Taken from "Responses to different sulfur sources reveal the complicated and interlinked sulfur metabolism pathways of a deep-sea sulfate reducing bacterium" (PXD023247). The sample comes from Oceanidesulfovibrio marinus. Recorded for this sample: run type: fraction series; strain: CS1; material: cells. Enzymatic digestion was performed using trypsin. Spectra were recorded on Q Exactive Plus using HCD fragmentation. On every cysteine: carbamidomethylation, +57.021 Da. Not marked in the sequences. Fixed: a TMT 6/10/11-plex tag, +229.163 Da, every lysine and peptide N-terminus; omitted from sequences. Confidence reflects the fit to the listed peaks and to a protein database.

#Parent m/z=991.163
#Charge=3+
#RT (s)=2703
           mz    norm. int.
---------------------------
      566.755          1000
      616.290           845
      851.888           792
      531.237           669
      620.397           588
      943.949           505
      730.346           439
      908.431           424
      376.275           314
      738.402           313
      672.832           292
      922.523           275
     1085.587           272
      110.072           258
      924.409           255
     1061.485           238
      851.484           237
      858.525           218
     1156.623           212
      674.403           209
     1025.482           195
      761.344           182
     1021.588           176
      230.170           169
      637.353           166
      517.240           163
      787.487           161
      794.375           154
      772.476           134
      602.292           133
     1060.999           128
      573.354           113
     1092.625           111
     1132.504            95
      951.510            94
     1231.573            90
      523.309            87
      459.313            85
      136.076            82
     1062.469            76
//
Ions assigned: y1 +K at 376.275, y2 +M(ox) at 523.309, y3 +N at 637.353, y4 +T at 738.402, y5 +L at 851.484, y6 +A at 922.523, y7 +Y at 1085.587, y8 +A at 1156.623, b5 at 761.344, b6 +Y at 924.409, b7++ +H at 531.237, b8 +A at 1132.504, b8++ at 566.755, b9 +V at 1231.573, b9++ at 616.290, b10++ +I at 672.832, b11++ +D at 730.346, b12++ +Q at 794.375, b13++ +D at 851.888, b14++ +L at 908.431, b15++ +A at 943.949, b16++ +Y at 1025.482, b17++ +A at 1060.999, y2-CH4SO at 459.313, y3-CH4SO at 573.354, y4-CH4SO at 674.403, y5-CH4SO at 787.487, y6-CH4SO at 858.525, y7-CH4SO at 1021.588, y8-CH4SO at 1092.625, imm(H) at 110.072, imm(Y) at 136.076, cleaved tag at 230.170
Interpretation: ANCGEYHAVIDQDLAYALTNM(ox)K [99%]
PTMs: oxidation on M21; Elemental formula: C123[13C]8H205N31[15N]2O41S2; Explained intensity: 87%; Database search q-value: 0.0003; Neutral mass: 2970.467 Da; Stretches of unproven order: A1-E5